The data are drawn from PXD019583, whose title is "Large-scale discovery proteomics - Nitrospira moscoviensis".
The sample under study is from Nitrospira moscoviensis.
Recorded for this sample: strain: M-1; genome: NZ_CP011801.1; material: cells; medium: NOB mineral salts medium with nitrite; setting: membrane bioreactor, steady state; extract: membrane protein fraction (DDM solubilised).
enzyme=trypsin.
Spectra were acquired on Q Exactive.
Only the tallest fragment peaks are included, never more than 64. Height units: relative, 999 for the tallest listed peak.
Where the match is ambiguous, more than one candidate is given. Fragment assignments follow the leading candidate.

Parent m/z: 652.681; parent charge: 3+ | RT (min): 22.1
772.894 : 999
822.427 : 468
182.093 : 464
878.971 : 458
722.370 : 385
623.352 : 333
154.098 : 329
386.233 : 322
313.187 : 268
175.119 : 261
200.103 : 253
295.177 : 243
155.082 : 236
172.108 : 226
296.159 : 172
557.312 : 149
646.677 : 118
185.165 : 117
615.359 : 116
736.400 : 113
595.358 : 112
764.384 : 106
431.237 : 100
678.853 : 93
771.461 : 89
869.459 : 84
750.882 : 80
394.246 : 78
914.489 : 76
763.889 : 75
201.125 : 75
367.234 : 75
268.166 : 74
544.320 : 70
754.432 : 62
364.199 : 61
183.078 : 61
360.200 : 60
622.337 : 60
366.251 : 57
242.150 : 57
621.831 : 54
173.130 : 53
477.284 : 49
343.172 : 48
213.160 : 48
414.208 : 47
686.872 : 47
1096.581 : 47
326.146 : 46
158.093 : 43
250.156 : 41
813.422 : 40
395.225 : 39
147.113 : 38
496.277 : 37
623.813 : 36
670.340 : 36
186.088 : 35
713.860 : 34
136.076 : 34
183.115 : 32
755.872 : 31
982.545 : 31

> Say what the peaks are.
| m/z | ion |
|---|---|
| 158.093 | y1-NH3+ |
| 172.108 | a2+ |
| 173.130 | VT-CO internal |
| 175.119 | y1+ |
| 182.093 | b2-H2O+ |
| 183.078 | b2-NH3+ |
| 183.115 | VT-H2O internal |
| 185.165 | LV-CO internal |
| 186.088 | GQ internal |
| 200.103 | b2+ |
| 201.125 | VT internal |
| 213.160 | LV internal |
| 242.150 | LAG internal |
| 295.177 | b3-H2O+ |
| 296.159 | b3-NH3+ |
| 313.187 | b3+ |
| 343.172 | y3-NH3+ |
| 360.200 | y3+ |
| 386.233 | y7++ |
| 394.246 | b4-H2O+ |
| 395.225 | b4-NH3+ |
| 414.208 | y4-NH3+ |
| 431.237 | y4+ |
| 496.277 | b5-NH3+ |
| 544.320 | y5+ |
| 557.312 | y10++ |
| 615.359 | y6+ |
| 621.831 | y11++ |
| 622.337 | y11++ isotope |
| 646.677 | precursor-H2O+++ |
| 670.340 | y12-NH3++ |
| 678.853 | y12++ |
| 713.860 | y13-NH3++ |
| 722.370 | y13++ |
| 754.432 | y7-NH3+ |
| 763.889 | y14-H2O++ |
| 764.384 | y14-NH3++ |
| 771.461 | y7+ |
| 772.894 | y14++ |
| 813.422 | y15-H2O++ |
| 822.427 | y15++ |
| 869.459 | y8-NH3+ |
| 878.971 | y16++ |
| 914.489 | y17++ |
| 982.545 | y9-NH3+ |
| 1096.581 | y10-NH3+ |

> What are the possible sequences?
QALVTSNENLDRALAGQR (0.99)

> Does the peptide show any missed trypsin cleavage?
The count is 1, after R12.

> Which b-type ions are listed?
b2 and b3.

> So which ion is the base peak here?
m/z: 772.894 | Ion: y14++ | Description: the last 14 residues (TSNENLDRALAGQR), charge 2+